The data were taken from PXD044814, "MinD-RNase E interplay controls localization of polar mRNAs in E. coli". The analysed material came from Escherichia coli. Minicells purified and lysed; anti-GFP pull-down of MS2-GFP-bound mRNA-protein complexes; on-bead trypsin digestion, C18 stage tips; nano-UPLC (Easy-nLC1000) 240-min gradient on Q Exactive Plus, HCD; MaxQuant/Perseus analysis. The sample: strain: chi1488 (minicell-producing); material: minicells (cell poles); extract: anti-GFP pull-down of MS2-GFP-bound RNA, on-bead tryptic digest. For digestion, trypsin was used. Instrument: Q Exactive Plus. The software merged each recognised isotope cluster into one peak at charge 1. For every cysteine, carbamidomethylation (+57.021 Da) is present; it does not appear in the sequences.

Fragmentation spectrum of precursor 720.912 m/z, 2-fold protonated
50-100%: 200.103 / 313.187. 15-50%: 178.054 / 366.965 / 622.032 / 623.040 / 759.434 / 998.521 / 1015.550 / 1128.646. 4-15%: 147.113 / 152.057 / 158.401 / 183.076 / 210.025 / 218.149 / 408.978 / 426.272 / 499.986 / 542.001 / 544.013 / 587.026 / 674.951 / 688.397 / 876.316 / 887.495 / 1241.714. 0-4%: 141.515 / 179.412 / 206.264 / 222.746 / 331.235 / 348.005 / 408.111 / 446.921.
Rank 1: AQIIQQAGNSVLAK [99%]
Monoisotopic mass: 1439.8096 Da | Explained intensity: 60% | Backbone bonds with an ion: 9 of 13 | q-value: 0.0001 | Organism: Escherichia coli
Fragment matches:
m/z 200.103: b2
m/z 313.187: b3
m/z 1128.646: y11
m/z 1015.550: y10
m/z 998.521: y10-NH3
m/z 759.434: y8
m/z 887.495: y9
m/z 688.397: y7
m/z 1241.714: y12
m/z 183.076: b2-NH3
m/z 426.272: b4
m/z 147.113: y1
m/z 218.149: y2
m/z 331.235: y3